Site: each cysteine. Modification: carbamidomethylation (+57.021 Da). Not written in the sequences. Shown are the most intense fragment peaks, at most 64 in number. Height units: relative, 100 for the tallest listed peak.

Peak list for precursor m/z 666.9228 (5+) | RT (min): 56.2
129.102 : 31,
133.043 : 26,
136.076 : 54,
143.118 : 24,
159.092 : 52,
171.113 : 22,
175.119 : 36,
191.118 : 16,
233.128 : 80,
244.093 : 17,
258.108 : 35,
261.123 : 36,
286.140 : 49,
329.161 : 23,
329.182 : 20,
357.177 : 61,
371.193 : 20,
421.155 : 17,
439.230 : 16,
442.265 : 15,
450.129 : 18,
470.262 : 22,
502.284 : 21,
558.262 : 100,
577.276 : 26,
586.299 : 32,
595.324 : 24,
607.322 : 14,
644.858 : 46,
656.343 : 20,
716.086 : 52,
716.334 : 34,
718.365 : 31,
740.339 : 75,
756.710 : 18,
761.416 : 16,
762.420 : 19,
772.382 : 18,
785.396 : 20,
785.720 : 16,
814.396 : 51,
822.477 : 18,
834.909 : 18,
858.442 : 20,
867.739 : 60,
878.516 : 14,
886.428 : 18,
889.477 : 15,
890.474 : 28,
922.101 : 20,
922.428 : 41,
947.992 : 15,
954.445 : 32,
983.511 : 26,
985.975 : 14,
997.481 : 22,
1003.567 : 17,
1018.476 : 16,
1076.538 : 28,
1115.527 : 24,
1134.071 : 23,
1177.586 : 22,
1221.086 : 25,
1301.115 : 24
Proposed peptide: VADAIPYCSSDWALLREEEKEKYAEMAR, 99%
Modified residues: only the fixed ones; Elemental formula: C145H224N38O48S2; Cleavages seen: 17 of 27; From protein: Protein maelstrom homolog (MAEL, Q96JY0); Neutral mass: 3329.578 Da; Residues whose order the peaks leave open: V1-A2, R16-K20, E21-K22, A24-A27
Fragment matches:
129.102 : 31 (none),
133.043 : 26 (immonium C(cam)),
136.076 : 54 (immonium Y),
143.118 : 24 (a2),
159.092 : 52 (immonium W),
171.113 : 22 (b2),
175.119 : 36 (y1),
191.118 : 16 (none),
233.128 : 80 (internal PY-CO),
244.093 : 17 (none),
258.108 : 35 (internal ADA),
261.123 : 36 (internal PY),
286.140 : 49 (b3),
329.161 : 23 (none),
329.182 : 20 (a4),
357.177 : 61 (b4),
371.193 : 20 (internal ADAI),
421.155 : 17 (internal PYC),
439.230 : 16 (none),
442.265 : 15 (a5),
450.129 : 18 (internal CSSD),
470.262 : 22 (b5),
502.284 : 21 (none),
558.262 : 100 (none),
577.276 : 26 (y5),
586.299 : 32 (none),
595.324 : 24 (none),
607.322 : 14 (none),
644.858 : 46 (none),
656.343 : 20 (none),
716.086 : 52 (none),
716.334 : 34 (none),
718.365 : 31 (none),
740.339 : 75 (y6),
756.710 : 18 (none),
761.416 : 16 (none),
762.420 : 19 (none),
772.382 : 18 (none),
785.396 : 20 (y19+++),
785.720 : 16 (none),
814.396 : 51 (y20+++),
822.477 : 18 (none),
834.909 : 18 (y13++),
858.442 : 20 (none),
867.739 : 60 (y21+++),
878.516 : 14 (none),
886.428 : 18 (none),
889.477 : 15 (none),
890.474 : 28 (none),
922.101 : 20 (y22+++),
922.428 : 41 (y22+++ iso1),
947.992 : 15 (y15++),
954.445 : 32 (y23+++),
983.511 : 26 (y16++),
985.975 : 14 (none),
997.481 : 22 (y8),
1003.567 : 17 (none),
1018.476 : 16 (none),
1076.538 : 28 (y17++),
1115.527 : 24 (none),
1134.071 : 23 (y18++),
1177.586 : 22 (y19++),
1221.086 : 25 (y20++),
1301.115 : 24 (y21++)

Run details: The biological source of the sample is Homo sapiens. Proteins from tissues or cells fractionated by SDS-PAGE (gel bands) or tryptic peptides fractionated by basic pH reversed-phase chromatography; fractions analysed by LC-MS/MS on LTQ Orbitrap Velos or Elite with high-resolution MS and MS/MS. Experimental condition: clinical group: histologically normal; time: fetal; material: ovary; extract: basic reversed-phase peptide fractionation; method: basic reversed-phase fractionation, LTQ Orbitrap Elite; fraction: 24. Digest: trypsin. Fragmentation mode: HCD.